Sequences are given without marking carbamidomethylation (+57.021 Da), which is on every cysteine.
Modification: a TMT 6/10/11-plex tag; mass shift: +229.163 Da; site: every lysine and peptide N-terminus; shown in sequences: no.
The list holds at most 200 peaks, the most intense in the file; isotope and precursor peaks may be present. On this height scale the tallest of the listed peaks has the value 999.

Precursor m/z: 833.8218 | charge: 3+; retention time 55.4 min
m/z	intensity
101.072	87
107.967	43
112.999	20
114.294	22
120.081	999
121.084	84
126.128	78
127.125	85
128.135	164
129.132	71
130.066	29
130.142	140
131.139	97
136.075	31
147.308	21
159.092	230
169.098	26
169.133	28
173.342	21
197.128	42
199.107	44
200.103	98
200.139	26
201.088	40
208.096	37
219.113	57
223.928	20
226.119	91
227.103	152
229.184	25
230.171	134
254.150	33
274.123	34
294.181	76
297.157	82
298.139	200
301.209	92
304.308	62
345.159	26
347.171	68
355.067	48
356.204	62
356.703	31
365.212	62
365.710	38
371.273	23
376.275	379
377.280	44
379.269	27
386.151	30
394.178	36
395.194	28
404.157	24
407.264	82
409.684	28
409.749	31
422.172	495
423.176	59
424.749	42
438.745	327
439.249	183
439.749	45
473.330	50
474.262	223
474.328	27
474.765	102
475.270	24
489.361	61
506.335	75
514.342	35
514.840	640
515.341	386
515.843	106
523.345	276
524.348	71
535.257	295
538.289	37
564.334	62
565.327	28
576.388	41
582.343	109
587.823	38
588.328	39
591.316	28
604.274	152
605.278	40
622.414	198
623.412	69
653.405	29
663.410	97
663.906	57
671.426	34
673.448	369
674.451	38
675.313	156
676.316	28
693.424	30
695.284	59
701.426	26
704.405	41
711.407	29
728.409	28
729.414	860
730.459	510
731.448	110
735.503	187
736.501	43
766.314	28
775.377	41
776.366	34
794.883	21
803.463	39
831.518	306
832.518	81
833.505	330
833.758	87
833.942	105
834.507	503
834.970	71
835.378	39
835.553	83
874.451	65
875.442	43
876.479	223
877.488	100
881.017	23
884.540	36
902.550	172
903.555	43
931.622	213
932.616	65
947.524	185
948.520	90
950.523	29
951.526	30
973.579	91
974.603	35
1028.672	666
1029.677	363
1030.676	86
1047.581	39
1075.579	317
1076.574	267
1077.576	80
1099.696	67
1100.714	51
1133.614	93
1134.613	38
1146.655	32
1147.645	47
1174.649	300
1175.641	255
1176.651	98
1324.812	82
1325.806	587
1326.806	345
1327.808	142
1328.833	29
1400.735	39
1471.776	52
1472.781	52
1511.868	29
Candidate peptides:
  APPSFFAQVPQ[Deamidated]APPVLVFK | 0.98
Monoisotopic mass: 2498.4343 Da
Intensity explained: 57%
Bond coverage: 14 of 18
Source protein: Aspartate aminotransferase, cytoplasmic (Got1, P13221)
Location: 2-20
Precursor neutral mass: 2498.444 Da
Residues whose order the peaks leave open: P2-S4, P10-Q11, P14-V15
Interpreted peaks: imm(Q) (101.072), imm(F) (120.081), imm(F) 13C (121.084), reporter (126.128), reporter (127.125), reporter (128.135), reporter (129.132), reporter (130.142), reporter (131.139), internal-AP (169.098), internal-VP-CO (169.133), internal-VP (197.128), internal-PQ[Deamidated]-CO (199.107), internal-AQ (200.103), internal-Q[Deamidated]A (201.088), internal-FA (219.113), internal-PQ[Deamidated] (227.103), intact tag (230.171), internal-PPV (294.181), internal-PQ[Deamidated]A (298.139), b1+ (301.209), internal-FAQ (347.171), y1+ (376.275), y1+ 13C (377.280), internal-PQ[Deamidated]AP (395.194), internal-PPVL (407.264), y7-NH3++ (506.335), y7++ (514.840), y7++ 13C (515.341), y7++ 13C2 (515.843), y2+ (523.345), y2+ 13C (524.348), b4-H2O+ (564.334), b4+ (582.343), internal-PQ[Deamidated]APPV (591.316), y3+ (622.414), y3+ 13C (623.412), internal-PPVLVF (653.405), y10++ (663.410), y10++ 13C (663.906), b5-H2O+ (711.407), b5+ (729.414), y4+ (735.503), y4+ 13C (736.501), b6+ (876.479), b6+ 13C (877.488), y6+ (931.622), b7+ (947.524), b7+ 13C (948.520), y7+ (1028.672), y7+ 13C (1029.677), y7+ 13C2 (1030.676), a8+ (1047.581), b8+ (1075.579), b8+ 13C (1076.574), b8+ 13C2 (1077.576), y8+ (1099.696), a9+ (1146.655), b9+ (1174.649), y10+ (1325.806), y10+ 13C (1326.806), y10+ 13C2 (1327.808), b11+ (1400.735), b12+ (1471.776), b12+ 13C (1472.781)

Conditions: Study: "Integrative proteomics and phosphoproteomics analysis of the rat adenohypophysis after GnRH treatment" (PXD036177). Sample: Rattus norvegicus. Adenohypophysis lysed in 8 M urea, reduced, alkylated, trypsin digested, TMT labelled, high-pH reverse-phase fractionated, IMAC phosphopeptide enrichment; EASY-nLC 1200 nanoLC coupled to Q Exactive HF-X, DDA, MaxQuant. Enzymatic digestion was performed using trypsin. Spectra were acquired by HCD fragmentation.